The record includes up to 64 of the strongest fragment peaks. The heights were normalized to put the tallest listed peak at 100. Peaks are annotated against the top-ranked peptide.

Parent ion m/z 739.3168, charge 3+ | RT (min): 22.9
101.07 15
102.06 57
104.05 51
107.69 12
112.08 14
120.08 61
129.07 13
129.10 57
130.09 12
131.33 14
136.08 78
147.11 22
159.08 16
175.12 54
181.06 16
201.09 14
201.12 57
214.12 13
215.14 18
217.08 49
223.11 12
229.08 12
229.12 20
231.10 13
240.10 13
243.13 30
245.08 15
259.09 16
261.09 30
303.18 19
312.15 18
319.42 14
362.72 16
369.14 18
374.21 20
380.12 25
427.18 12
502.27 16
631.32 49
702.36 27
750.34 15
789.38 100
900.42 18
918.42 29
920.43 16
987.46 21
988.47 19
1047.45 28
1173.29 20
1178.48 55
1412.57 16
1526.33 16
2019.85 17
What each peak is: y1 175.12, y2 303.18, y3 374.21, y4 502.27, y5 631.32, y6 702.36, y7 789.38, y8 918.42, y8-H2O 900.42, a2 223.11, imm Q 101.07, imm E 102.06, imm M 104.05, imm Y 136.08
Peptide call: YSSEDQNTLMEESAEQAQR [0.99]
Modifications: none
Formula: C88H138N26O39S
Calculated mass: 2214.9335 Da
Precursor mass error: -2.2 ppm
Matched intensity: 39%
Protein match: Dynamin-3 (DNM3, Q9UQ16)
Location: 706-724
Species: Homo sapiens
Precursor neutral mass: 2214.929 Da

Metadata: The sample was sourced from Homo sapiens. Sample details: run type: fraction series; material: post-mortem brain tissue; clinical group: dementia; fraction: ERLIC fraction 15. Fragmentation = HCD.